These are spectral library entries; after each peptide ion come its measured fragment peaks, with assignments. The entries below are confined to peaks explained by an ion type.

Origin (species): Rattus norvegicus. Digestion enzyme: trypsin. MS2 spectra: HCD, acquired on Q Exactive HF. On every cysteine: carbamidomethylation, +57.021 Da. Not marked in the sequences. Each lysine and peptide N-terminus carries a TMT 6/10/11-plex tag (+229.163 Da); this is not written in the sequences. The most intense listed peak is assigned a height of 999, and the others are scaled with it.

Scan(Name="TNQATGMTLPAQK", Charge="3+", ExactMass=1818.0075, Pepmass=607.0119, mzs=np.array([104.054, 141.103, 169.097, 230.171, 272.107, 290.117, 297.155, 336.716, 376.276, 487.310, 504.335, 573.319, 575.372, 644.357, 672.426, 717.405, 745.406, 785.503, 802.431, 886.554, 905.473, 933.472, 1016.503, 1034.515, 1119.598, 1147.606]), intensities=np.array([124, 92, 83, 239, 106, 30, 44, 260, 286, 55, 289, 109, 206, 165, 999, 29, 194, 37, 232, 34, 34, 125, 229, 215, 30, 65]), label=["imm. M", "int. PA-28", "int. PA", "tag ion", "int. TGM-18", "int. TGM", "int. PAQ", "y4^2", "y1", "y2-17", "y2", "b3", "y3", "b4", "y4", "a5", "b5", "y5", "b6", "y6", "a7", "b7", "b8-18", "b8", "a9", "b9"])
Estimated confidence: confident, 99%

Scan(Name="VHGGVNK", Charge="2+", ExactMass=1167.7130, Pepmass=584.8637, mzs=np.array([110.072, 230.171, 301.245, 329.238, 376.277, 490.322, 523.310, 589.397]), intensities=np.array([999, 868, 89, 113, 564, 250, 69, 95]), label=["imm. H", "tag ion", "a1", "b1", "y1", "y2", "b3", "y3"])
Estimated confidence: probable, 95%

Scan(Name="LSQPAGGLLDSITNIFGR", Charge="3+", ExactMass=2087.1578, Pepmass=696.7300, mzs=np.array([101.072, 120.081, 169.098, 175.120, 186.087, 229.119, 230.171, 232.141, 379.208, 430.289, 492.294, 558.345, 606.335, 707.386, 726.437, 783.458, 820.467, 840.479, 907.502, 953.562, 1004.528, 1022.528, 1135.609, 1250.691, 1362.735]), intensities=np.array([127, 238, 77, 127, 168, 78, 208, 196, 242, 74, 109, 756, 164, 653, 235, 130, 159, 999, 374, 540, 127, 640, 344, 109, 88]), label=["imm. Q", "imm. F", "int. PA", "y1", "int. AGG", "int. LD", "tag ion", "y2", "y3", "b2", "y4", "b3", "y5", "y6", "b5", "b6", "y7", "b7", "y8", "b8", "y9-18", "y9", "y10", "b11-18", "y13"])
Estimated confidence: confident, 99%

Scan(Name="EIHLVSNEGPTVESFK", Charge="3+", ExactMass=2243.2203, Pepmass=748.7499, mzs=np.array([110.072, 171.113, 199.108, 230.171, 305.182, 359.214, 361.724, 376.276, 411.259, 445.771, 454.778, 472.298, 502.793, 506.320, 511.798, 518.800, 523.345, 576.317, 596.320, 604.830, 609.358, 610.375, 694.872, 703.884, 721.406, 722.439, 739.420, 821.509, 838.487, 908.542, 939.532, 1022.583, 1036.584, 1093.612, 1151.620, 1208.641, 1423.726]), intensities=np.array([129, 96, 91, 537, 381, 69, 395, 551, 160, 83, 98, 138, 83, 93, 131, 70, 285, 266, 87, 264, 557, 832, 233, 78, 138, 386, 999, 403, 255, 101, 122, 113, 255, 282, 136, 151, 69]), label=["imm. H", "int. PT-28", "int. PT", "tag ion", "b3^2", "b1", "b4^2", "y1", "b5^2", "b6-18^2", "b6^2", "b2", "b7-18^2", "y2-17", "b7^2", "y7^2", "y2", "b8^2", "b9-17^2", "b9^2", "b3", "y3", "b11-18^2", "b11^2", "y4-18", "b4", "y4", "b5", "y5", "b6", "y6", "b7", "y7", "y8", "b8", "b9", "y11"])
Estimated confidence: confident, 99%

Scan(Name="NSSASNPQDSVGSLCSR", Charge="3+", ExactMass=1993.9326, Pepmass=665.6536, mzs=np.array([175.120, 226.119, 230.171, 262.153, 341.147, 422.179, 428.179, 518.280, 589.315, 594.775, 603.283, 604.294, 622.306, 658.333, 676.348, 679.321, 762.396, 772.381, 773.370, 778.390, 790.391, 865.420, 980.449, 1205.562]), intensities=np.array([126, 329, 207, 46, 325, 85, 69, 112, 266, 77, 131, 44, 166, 143, 260, 833, 123, 100, 108, 172, 999, 299, 387, 69]), label=["y1", "int. PQ", "tag ion", "y2", "int. PQD", "y3", "int. PQDS", "b3", "b4", "y11-17^2", "y11^2", "y5-18", "y5", "b5-18", "b5", "y6", "a6", "b6-18", "b6-17", "y7", "b6", "y8", "y9", "y11"])
Estimated confidence: confident, 99%